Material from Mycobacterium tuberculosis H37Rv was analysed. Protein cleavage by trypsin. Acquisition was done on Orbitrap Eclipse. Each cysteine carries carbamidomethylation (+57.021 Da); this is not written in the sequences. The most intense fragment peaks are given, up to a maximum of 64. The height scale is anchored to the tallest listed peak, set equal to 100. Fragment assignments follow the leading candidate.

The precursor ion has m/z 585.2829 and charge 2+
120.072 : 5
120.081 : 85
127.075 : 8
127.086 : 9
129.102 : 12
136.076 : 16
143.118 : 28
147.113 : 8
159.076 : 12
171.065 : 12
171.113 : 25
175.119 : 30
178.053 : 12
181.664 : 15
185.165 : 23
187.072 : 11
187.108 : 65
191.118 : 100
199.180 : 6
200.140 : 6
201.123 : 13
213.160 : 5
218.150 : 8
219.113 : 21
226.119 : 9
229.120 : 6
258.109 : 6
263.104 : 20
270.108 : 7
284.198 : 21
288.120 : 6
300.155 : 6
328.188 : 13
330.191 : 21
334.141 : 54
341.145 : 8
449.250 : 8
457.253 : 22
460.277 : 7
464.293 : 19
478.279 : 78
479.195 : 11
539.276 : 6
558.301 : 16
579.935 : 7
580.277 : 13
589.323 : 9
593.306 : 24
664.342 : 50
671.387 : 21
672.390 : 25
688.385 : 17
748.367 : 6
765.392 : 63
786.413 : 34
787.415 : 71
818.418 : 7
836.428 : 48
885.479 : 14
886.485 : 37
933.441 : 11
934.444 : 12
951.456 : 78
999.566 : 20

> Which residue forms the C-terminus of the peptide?
R, arginine.

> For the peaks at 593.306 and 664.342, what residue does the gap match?
Taking the difference yields 71.036, in agreement with alanine (A), residue mass 71.037.

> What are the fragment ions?
120.081 is immonium F, 159.076 is internal DA-CO, 175.119 is y1, 187.072 is internal DA, 191.118 is a2, 219.113 is b2, 263.104 is internal FD, 270.108 is internal DAT-H2O, 288.120 is internal DAT, 334.141 is b3, 478.279 is y4, 593.306 is y5, 664.342 is y6, 748.367 is y7-NH3, 765.392 is y7, 818.418 is y8-H2O, 836.428 is y8, 933.441 is y9-H2O, 934.444 is y9-H2O iso1, 951.456 is y9

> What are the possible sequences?
AFDATADGFVR [very high]
Another precursor seems to contribute: AVLVDITPQGR, charge 2, m/z 584.84; its peaks: 171.113 is b2, 284.198 is b3, 457.253 is y4, 558.301 is y5, 671.387 is y6, 786.413 is y7, 885.479 is y8